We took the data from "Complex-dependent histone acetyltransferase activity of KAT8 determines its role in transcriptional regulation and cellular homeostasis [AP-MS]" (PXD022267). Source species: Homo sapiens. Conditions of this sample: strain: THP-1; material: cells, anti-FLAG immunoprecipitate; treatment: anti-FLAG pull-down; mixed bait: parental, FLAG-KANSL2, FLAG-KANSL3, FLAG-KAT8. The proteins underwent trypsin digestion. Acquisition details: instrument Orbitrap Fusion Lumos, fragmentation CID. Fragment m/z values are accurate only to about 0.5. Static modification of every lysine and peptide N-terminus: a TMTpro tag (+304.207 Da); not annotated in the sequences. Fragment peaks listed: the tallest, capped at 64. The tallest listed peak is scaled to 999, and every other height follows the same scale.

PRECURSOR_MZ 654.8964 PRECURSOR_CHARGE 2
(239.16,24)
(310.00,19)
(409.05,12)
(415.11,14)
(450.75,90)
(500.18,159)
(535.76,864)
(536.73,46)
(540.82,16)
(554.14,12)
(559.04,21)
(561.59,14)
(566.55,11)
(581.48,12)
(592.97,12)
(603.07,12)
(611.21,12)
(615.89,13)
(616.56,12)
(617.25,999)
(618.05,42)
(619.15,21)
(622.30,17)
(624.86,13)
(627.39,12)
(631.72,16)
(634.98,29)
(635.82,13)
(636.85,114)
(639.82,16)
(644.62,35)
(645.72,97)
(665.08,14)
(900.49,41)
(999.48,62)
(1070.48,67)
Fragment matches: 239.16 = y2; 900.49 = b7; 999.48 = b8; 1070.48 = b9; 645.72 = precursor-H2O^2+
Call: LLLGAGAVAYG [0.85]
PTMs: only the fixed ones
Elemental formula: C55[13C]7H102N12[15N]2O16
Precursor mass error: +0.7 ppm
Explained intensity: 10%
Cleavages seen: 3 of 10
From protein: Prohibitin-2 (PHB2, Q99623)
Peptide ends: one end was not made by the enzyme
Residues whose order the peaks leave open: L1-A7, Y10-G11